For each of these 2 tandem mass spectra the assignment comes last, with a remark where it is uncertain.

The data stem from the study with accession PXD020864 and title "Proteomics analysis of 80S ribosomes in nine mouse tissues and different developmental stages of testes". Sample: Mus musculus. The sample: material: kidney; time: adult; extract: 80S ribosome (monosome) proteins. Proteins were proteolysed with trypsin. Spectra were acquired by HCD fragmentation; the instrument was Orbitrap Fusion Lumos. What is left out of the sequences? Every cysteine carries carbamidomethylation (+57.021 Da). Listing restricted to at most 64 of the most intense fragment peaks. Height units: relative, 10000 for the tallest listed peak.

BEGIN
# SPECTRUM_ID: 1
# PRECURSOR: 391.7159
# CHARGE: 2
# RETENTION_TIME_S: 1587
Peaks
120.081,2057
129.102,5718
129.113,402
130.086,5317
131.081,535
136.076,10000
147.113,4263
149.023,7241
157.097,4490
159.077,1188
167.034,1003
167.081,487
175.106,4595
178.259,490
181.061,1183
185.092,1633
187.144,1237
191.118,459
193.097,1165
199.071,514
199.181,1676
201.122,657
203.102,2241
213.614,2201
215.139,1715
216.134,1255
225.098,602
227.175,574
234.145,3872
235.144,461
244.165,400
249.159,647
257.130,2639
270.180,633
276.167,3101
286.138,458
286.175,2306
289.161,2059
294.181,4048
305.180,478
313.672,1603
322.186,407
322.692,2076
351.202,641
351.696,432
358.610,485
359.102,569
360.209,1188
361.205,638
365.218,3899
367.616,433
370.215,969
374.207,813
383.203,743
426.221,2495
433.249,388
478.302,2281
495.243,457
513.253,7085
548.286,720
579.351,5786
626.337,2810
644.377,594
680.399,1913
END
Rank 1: (carb)-LLSHGGR
Estimated probability: 75%
Lower-ranked matches: none
Marked peaks: 289.161 y3 | 426.221 y4 | 213.614 y4++ | 513.253 y5 | 257.130 y5++ | 626.337 y6 | 313.672 y6++ | 157.097 b1 | 270.180 b2 | 495.243 y5-H2O | 129.102 a1 | 383.203 precursor-NH3++ | 129.113 imm. R

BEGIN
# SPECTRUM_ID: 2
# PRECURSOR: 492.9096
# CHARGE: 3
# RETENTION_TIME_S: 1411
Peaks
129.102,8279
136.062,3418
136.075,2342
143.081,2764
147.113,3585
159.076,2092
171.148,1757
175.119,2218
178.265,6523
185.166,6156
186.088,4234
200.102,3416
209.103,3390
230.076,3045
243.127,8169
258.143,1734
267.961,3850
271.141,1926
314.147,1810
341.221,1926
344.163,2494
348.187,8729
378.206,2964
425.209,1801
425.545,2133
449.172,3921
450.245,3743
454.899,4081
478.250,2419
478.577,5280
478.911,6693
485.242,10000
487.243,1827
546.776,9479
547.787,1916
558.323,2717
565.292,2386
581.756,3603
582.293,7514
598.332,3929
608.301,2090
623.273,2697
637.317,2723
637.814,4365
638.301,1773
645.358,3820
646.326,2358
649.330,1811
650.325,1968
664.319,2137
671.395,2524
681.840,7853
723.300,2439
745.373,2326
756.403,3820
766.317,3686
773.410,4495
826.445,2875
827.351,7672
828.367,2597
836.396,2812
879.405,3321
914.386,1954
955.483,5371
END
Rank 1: (carb)-AAQAHEDIIHGSGK
Estimated probability: 80%
Lower-ranked matches: none
Marked peaks: 147.113 y1 | 348.187 y4 | 485.242 y5 | 243.127 y5++ | 598.332 y6 | 826.445 y8 | 955.483 y9 | 478.250 y9++ | 546.776 y10++ | 582.293 y11++ | 646.326 y12++ | 681.840 y13++ | 454.899 y13+++ | 186.088 b2 | 314.147 b3 | 766.317 b7 | 879.405 b8 | 129.102 y1-H2O | 637.317 y12-H2O++ | 637.814 y12-NH3++ | 487.243 precursor-NH3+++ | 271.141 AQA internal